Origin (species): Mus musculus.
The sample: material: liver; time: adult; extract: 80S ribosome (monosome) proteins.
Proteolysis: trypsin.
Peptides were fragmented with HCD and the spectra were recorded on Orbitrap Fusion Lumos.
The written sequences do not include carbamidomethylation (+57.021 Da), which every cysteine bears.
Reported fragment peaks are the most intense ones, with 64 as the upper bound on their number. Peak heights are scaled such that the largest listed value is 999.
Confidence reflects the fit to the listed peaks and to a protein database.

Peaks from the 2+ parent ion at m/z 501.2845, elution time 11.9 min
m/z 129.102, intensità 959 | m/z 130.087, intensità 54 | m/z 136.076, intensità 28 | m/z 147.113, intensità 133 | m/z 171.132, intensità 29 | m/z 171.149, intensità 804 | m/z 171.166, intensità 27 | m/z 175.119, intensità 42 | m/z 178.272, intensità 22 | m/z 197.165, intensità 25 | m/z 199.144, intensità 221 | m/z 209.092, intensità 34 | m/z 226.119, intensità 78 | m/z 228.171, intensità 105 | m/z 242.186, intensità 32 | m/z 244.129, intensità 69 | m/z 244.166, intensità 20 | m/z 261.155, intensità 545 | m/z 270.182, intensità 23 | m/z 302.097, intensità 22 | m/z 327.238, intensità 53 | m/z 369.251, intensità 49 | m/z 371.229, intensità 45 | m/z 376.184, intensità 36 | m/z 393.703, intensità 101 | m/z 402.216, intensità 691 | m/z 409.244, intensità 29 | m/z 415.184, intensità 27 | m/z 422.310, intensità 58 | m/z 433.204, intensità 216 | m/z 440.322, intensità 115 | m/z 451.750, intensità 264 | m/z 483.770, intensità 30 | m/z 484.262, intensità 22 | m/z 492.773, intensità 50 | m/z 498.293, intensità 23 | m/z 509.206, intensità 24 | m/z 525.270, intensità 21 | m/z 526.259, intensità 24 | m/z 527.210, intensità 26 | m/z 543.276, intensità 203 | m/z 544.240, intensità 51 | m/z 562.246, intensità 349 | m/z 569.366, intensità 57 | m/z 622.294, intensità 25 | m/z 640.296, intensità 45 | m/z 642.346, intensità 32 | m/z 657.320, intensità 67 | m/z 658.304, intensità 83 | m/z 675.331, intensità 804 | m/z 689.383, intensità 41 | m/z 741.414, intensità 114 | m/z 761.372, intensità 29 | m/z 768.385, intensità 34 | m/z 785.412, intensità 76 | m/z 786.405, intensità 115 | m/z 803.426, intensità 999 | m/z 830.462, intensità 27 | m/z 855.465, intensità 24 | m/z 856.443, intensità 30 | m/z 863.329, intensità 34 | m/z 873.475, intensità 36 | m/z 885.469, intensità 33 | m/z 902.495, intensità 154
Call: VVKLEGDNK (99%)
PTMs: none | Formula: C43H76N12O15 | Theoretical neutral mass: 1000.5553 Da | Matched intensity: 87% | Backbone bonds with an ion: 8 of 8 | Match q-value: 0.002 | From protein: Fatty acid-binding protein, liver (Fabp1, P12710) | Taxon: Mus musculus | Order not shown by the fragments: none
Fragment matches:
- 129.102: y1-H2O
- 130.087: y1-NH3
- 147.113: y1
- 171.149: a2
- 199.144: b2
- 228.171: int. VK
- 242.186: int. KL
- 244.129: y2-NH3
- 261.155: y2
- 302.097: int. EGD
- 327.238: b3
- 371.229: int. KLE
- 376.184: y3
- 393.703: y7-NH3++
- 402.216: y7++
- 415.184: int. LEGD
- 422.310: b4-H2O
- 433.204: y4
- 440.322: b4
- 451.750: y8++
- 492.773: precursor-NH3++
- 544.240: y5-H2O
- 562.246: y5
- 569.366: b5
- 657.320: y6-H2O
- 658.304: y6-NH3
- 675.331: y6
- 741.414: b7
- 785.412: y7-H2O
- 786.405: y7-NH3
- 803.426: y7
- 855.465: b8
- 885.469: y8-NH3
- 902.495: y8